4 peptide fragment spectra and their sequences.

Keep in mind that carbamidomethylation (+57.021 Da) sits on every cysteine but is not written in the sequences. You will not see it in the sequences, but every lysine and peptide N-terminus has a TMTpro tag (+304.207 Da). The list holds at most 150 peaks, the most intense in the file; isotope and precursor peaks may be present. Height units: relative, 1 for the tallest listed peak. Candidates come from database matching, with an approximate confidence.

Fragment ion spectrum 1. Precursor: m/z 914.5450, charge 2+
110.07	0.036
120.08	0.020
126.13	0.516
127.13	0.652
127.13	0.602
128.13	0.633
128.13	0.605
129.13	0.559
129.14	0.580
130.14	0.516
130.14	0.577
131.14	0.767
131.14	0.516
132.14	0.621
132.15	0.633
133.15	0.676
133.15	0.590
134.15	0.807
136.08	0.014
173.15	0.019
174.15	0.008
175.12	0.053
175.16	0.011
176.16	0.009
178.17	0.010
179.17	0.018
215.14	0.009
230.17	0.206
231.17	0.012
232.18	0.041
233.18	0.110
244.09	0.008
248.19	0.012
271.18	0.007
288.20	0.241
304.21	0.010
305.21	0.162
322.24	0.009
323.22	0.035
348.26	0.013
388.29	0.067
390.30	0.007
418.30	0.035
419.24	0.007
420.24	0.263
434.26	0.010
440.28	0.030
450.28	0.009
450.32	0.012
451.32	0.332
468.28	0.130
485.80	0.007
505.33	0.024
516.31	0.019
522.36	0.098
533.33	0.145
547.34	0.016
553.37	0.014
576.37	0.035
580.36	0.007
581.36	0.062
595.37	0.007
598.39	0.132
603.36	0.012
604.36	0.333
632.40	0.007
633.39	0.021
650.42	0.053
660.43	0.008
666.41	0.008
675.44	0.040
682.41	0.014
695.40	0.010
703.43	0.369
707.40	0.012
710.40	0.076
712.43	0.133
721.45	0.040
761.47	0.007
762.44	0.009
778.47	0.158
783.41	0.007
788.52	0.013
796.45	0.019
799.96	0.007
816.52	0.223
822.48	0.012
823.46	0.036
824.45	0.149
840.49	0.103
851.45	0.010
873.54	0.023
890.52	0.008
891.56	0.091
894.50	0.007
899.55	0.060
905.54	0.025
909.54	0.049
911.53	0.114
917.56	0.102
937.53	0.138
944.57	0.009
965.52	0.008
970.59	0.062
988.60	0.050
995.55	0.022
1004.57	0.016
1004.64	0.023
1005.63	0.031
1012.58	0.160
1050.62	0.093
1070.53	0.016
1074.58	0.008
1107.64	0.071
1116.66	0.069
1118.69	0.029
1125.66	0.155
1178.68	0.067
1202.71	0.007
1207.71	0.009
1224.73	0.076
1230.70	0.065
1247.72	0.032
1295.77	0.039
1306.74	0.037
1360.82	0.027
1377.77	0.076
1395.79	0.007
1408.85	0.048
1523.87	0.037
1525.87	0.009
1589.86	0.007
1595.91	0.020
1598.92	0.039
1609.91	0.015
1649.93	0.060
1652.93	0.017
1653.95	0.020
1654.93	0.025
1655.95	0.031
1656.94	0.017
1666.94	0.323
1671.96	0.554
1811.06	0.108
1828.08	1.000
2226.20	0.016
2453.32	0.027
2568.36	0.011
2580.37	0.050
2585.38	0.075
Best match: DLAVLTAQNFK (confidence 99%)
Mods: only the fixed ones; Elemental formula: C71[13C]14H140N16[15N]4O23; Monoisotopic mass: 1827.0751 Da; Error: +0.2 ppm; Matched intensity: 77%; Measured neutral mass: 1827.075 Da
Ions assigned: 120.08 immonium F, 126.13 reporter, 127.13 reporter, 127.13 reporter, 128.13 reporter, 128.13 reporter, 129.13 reporter, 129.14 reporter, 130.14 reporter, 130.14 reporter, 131.14 reporter, 131.14 reporter, 132.14 reporter, 132.15 reporter, 133.15 reporter, 133.15 reporter, 134.15 reporter, 305.21 tag ion, 420.24 b(1), 451.32 y(1), 505.33 a(2), 533.33 b(2), 576.37 a(3), 581.36 y(2)-NH3, 598.39 y(2), 604.36 b(3), 675.44 a(4), 695.40 y(3)-NH3, 703.43 b(4), 712.43 y(3), 788.52 a(5), 816.52 b(5), 822.48 y(4)-H2O, 823.46 y(4)-NH3, 840.49 y(4), 894.50 y(5)-NH3, 899.55 b(6)-H2O, 905.54 p-H2O++, 911.53 y(5), 917.56 b(6), 970.59 b(7)-H2O, 988.60 b(7), 995.55 y(6)-NH3, 1012.58 y(6), 1116.66 b(8), 1125.66 y(7), 1202.71 a(9), 1207.71 y(8)-NH3, 1224.73 y(8), 1230.70 b(9), 1295.77 y(9), 1377.77 b(10), 1408.85 y(10), 1828.08 p

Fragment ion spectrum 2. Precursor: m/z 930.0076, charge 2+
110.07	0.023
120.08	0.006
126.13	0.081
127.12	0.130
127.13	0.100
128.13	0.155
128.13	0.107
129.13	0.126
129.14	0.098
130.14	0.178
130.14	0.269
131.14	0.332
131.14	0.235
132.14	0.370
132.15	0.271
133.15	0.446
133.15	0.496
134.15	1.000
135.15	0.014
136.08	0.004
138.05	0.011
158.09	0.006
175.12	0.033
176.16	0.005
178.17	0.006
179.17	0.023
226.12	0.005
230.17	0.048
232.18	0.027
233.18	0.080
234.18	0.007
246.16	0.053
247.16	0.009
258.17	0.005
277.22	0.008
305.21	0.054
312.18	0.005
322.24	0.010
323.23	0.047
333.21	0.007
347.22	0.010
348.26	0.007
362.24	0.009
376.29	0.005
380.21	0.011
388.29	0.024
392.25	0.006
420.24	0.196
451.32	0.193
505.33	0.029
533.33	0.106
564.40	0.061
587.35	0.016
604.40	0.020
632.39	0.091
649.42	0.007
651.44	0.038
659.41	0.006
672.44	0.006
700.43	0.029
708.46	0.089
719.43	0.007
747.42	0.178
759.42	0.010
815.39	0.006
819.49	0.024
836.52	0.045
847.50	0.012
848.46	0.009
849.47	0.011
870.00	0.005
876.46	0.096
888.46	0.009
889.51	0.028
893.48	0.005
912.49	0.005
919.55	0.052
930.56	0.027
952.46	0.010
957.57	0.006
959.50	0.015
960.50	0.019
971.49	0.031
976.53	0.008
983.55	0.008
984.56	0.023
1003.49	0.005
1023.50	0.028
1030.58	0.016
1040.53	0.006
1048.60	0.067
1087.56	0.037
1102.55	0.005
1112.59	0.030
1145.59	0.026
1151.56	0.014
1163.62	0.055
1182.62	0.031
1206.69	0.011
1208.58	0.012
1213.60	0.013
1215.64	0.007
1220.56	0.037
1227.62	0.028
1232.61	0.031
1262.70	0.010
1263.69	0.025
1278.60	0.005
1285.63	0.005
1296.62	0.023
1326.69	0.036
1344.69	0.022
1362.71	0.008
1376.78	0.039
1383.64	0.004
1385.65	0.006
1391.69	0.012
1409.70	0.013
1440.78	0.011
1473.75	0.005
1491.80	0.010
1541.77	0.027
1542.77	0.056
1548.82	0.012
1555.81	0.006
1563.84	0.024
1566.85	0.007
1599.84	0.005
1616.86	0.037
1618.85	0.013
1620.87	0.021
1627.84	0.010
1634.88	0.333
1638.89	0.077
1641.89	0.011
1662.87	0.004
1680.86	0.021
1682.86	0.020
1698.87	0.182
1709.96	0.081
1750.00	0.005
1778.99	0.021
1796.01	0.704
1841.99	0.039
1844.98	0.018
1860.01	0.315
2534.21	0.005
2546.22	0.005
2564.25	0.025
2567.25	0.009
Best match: DIVDEM(ox)QGSLK (confidence 99%)
Mods: oxidation on M6; Elemental formula: C67[13C]14H137N15[15N]4O27S; Monoisotopic mass: 1858.0003 Da; Error: +0.2 ppm; Matched intensity: 65%; Measured neutral mass: 1858.001 Da
Ions assigned: 126.13 reporter, 127.12 reporter, 127.13 reporter, 128.13 reporter, 128.13 reporter, 129.13 reporter, 129.14 reporter, 130.14 reporter, 130.14 reporter, 131.14 reporter, 131.14 reporter, 132.14 reporter, 132.15 reporter, 133.15 reporter, 133.15 reporter, 134.15 reporter, 135.15 reporter, 305.21 tag ion, 392.25 a(1), 420.24 b(1), 451.32 y(1), 505.33 a(2), 533.33 b(2), 564.40 y(2), 604.40 a(3), 632.39 b(3), 651.44 y(3), 708.46 y(4), 719.43 a(4), 747.42 b(4), 819.49 y(5)-NH3, 836.52 y(5), 876.46 b(5), 919.55 y(6)-CH4SO, 959.50 b(6)-CH4SO, 983.55 y(6), 1023.50 b(6), 1048.60 y(7)-CH4SO, 1087.56 b(7)-CH4SO, 1112.59 y(7), 1151.56 b(7), 1163.62 y(8)-CH4SO, 1208.58 b(8), 1227.62 y(8), 1326.69 y(9), 1344.69 b(10)-CH4SO

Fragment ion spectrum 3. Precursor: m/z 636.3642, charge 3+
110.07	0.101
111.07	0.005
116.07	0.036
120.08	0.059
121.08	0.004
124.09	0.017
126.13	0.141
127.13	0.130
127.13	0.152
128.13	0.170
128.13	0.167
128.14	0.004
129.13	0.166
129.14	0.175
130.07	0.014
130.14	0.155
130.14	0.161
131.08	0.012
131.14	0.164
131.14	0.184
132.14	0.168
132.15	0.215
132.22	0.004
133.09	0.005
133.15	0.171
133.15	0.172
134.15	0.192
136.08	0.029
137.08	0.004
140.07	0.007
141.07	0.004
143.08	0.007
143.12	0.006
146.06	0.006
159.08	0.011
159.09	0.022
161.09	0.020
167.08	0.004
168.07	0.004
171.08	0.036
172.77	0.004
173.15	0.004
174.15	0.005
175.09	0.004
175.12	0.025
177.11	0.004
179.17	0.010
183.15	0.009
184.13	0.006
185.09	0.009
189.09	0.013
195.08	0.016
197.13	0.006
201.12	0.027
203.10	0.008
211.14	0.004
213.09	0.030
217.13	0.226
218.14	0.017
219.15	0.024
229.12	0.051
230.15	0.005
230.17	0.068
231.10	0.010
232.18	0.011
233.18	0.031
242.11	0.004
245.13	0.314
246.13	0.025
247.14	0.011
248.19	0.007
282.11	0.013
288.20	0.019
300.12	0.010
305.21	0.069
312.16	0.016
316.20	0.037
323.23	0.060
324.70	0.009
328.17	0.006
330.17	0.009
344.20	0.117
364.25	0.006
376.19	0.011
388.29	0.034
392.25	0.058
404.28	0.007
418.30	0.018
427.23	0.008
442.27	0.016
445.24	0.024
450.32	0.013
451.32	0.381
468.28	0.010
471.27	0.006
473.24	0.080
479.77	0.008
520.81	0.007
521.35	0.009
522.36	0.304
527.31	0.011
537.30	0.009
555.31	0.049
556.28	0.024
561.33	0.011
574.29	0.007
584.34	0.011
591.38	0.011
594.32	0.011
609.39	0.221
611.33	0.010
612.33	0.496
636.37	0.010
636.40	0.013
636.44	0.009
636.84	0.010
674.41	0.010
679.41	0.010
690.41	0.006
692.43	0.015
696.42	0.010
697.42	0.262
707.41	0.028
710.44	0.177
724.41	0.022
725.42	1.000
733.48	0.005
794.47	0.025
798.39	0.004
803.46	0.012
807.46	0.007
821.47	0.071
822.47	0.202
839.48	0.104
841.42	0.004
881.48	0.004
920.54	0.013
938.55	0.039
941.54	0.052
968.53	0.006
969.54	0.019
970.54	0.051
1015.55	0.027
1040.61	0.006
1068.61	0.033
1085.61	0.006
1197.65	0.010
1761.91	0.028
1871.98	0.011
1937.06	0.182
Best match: SYGIPFVETSAK (confidence 99%)
Mods: only the fixed ones; Elemental formula: C76[13C]14H141N15[15N]4O25; Monoisotopic mass: 1906.0697 Da; Error: +0.6 ppm; Matched intensity: 86%; Measured neutral mass: 1906.071 Da
Ions assigned: 120.08 immonium F, 121.08 immonium F iso1, 126.13 reporter, 127.13 reporter, 127.13 reporter, 128.13 reporter, 128.13 reporter, 128.14 reporter, 129.13 reporter, 129.14 reporter, 130.14 reporter, 130.14 reporter, 131.08 internal SA-CO, 131.14 reporter, 131.14 reporter, 132.14 reporter, 132.15 reporter, 133.15 reporter, 133.15 reporter, 134.15 reporter, 136.08 immonium Y, 137.08 immonium Y iso1, 141.07 internal SA-H2O, 159.08 internal SA, 161.09 internal TS-CO, 171.08 internal TS-H2O, 183.15 internal IP-CO, 189.09 internal TS, 201.12 internal VE-CO, 203.10 internal ET-CO, 211.14 internal IP, 213.09 internal ET-H2O, 217.13 internal PF-CO, 218.14 internal PF-CO iso1, 219.15 internal FV-CO, 229.12 internal VE, 231.10 internal ET, 245.13 internal PF, 246.13 internal PF iso1, 247.14 internal FV, 305.21 tag ion, 312.16 internal VET-H2O, 330.17 internal VET, 344.20 internal PFV, 364.25 a(1), 376.19 internal FVE, 392.25 b(1), 451.32 y(1), 473.24 internal PFVE, 522.36 y(2), 527.31 a(2), 537.30 b(2)-H2O, 555.31 b(2), 574.29 internal PFVET, 584.34 a(3), 591.38 y(3)-H2O, 594.32 b(3)-H2O, 609.39 y(3), 612.33 b(3), 692.43 y(4)-H2O, 697.42 a(4), 707.41 b(4)-H2O, 710.44 y(4), 725.42 b(4), 794.47 a(5), 821.47 y(5)-H2O, 822.47 b(5), 839.48 y(5), 920.54 y(6)-H2O, 938.55 y(6), 941.54 a(6), 969.54 b(6), 1040.61 a(7), 1068.61 b(7), 1085.61 y(7), 1197.65 b(8)

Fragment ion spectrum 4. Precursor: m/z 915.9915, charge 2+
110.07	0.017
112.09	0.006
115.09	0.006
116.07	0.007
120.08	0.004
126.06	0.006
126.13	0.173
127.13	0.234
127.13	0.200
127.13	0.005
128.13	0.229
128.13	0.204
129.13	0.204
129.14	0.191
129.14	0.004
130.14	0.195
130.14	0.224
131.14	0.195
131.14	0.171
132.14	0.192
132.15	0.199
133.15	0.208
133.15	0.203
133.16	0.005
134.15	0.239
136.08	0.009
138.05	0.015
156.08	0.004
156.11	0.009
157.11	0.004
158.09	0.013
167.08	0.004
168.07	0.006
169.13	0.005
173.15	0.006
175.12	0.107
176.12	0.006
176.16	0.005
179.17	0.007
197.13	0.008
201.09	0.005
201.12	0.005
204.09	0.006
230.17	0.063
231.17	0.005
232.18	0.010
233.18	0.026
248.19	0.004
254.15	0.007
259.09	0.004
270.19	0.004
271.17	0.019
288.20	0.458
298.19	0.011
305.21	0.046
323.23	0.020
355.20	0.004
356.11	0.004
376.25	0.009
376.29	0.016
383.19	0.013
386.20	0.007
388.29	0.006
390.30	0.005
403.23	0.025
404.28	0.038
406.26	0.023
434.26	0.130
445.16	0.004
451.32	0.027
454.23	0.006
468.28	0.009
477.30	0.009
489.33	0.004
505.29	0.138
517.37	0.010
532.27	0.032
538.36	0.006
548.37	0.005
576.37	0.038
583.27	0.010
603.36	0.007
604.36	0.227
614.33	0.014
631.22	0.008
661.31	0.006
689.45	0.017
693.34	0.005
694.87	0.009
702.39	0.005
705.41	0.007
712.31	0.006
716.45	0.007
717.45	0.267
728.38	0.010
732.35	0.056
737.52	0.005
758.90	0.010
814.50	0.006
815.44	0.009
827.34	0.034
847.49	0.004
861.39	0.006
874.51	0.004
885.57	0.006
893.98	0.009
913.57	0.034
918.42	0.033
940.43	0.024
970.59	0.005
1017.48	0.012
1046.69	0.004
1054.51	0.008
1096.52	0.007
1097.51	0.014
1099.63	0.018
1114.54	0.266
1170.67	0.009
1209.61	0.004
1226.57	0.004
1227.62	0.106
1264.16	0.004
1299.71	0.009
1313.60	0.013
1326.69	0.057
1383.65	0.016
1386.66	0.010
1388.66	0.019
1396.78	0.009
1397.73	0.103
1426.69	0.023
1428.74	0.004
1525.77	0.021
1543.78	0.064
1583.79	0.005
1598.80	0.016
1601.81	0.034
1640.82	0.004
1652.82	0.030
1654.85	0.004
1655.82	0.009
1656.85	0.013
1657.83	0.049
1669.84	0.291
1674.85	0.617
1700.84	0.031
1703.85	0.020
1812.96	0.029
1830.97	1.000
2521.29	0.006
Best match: EAVLPVGEAEEDIR (confidence 99%)
Mods: only the fixed ones; Elemental formula: C73[13C]7H132N18[15N]2O28; Monoisotopic mass: 1829.9695 Da; Error: -0.6 ppm; Matched intensity: 79%; Measured neutral mass: 1829.968 Da
Ions assigned: 112.09 immonium R-NH3, 126.13 reporter, 127.13 reporter, 127.13 reporter, 127.13 reporter, 128.13 reporter, 128.13 reporter, 129.13 reporter, 129.14 reporter, 129.14 reporter, 130.14 reporter, 130.14 reporter, 131.14 reporter, 131.14 reporter, 132.14 reporter, 132.15 reporter, 133.15 reporter, 133.15 reporter, 133.16 reporter, 134.15 reporter, 157.11 y(1)-H2O, 158.09 y(1)-NH3, 169.13 internal PV-CO, 175.12 y(1), 176.12 y(1) iso1, 197.13 internal PV, 201.09 internal EA, 254.15 internal PVG, 259.09 internal EE, 270.19 y(2)-H2O, 271.17 y(2)-NH3, 288.20 y(2), 305.21 tag ion, 383.19 internal PVGE, 386.20 y(3)-NH3, 403.23 y(3), 406.26 a(1), 434.26 b(1), 445.16 internal AEED, 454.23 internal PVGEA, 477.30 a(2), 505.29 b(2), 532.27 y(4), 576.37 a(3), 583.27 internal PVGEAE, 604.36 b(3), 661.31 y(5), 689.45 a(4), 717.45 b(4), 732.35 y(6), 814.50 b(5), 861.39 y(7), 885.57 a(6), 913.57 b(6), 918.42 y(8), 970.59 b(7), 1017.48 y(9), 1096.52 y(10)-H2O, 1097.51 y(10)-NH3, 1099.63 b(8), 1114.54 y(10), 1170.67 b(9), 1209.61 y(11)-H2O, 1227.62 y(11), 1299.71 b(10), 1326.69 y(12), 1397.73 y(13), 1428.74 b(11), 1525.77 b(12)-H2O, 1543.78 b(12), 1830.97 p

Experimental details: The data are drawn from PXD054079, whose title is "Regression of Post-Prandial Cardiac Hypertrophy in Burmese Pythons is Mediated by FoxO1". Organism(s): Python bivittatus. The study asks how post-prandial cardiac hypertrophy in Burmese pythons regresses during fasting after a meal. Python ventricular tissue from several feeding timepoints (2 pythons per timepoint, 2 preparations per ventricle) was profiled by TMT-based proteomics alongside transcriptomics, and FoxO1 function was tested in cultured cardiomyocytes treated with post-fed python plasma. Proteolysis: trypsin. Run on Q Exactive HF-X. Multiply charged fragments may be listed at their singly charged m/z, since the data were charge-deconvoluted.